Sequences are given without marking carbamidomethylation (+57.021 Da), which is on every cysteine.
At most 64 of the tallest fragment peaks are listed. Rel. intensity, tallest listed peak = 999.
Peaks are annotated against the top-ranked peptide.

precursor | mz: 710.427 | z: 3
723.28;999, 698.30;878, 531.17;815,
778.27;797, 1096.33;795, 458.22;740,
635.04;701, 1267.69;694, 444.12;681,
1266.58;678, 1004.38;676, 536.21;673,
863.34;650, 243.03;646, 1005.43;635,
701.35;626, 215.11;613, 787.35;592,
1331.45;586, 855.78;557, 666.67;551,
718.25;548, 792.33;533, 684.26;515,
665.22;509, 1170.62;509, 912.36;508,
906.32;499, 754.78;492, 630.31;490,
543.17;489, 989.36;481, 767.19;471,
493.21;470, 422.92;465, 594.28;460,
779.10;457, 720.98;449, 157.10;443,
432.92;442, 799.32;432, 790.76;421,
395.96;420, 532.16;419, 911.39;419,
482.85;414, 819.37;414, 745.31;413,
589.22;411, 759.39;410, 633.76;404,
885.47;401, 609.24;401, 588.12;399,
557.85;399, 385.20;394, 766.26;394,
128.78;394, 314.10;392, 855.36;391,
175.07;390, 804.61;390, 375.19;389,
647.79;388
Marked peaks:
444.12	y4
885.47	y8
1266.58	y12
633.76	y12++
243.03	b2 +LE
863.34	b8
215.11	a2
787.35	y15++ or b15++
Peptide candidates:
* LEQGKPPIPGQVTNILLALK (90%)
Molecular formula: C98H169N25O27; Bond coverage: 4 of 19; Observed mass: 2128.259 Da

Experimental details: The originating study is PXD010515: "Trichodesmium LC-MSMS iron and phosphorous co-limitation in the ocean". The material is from Trichodesmium erythraeum IMS101. Recorded for this sample: strain: IMS101. Proteins were subjected to digestion with trypsin. Analysis was carried out on Orbitrap Fusion. Fragment tolerance: 0.5 m/z.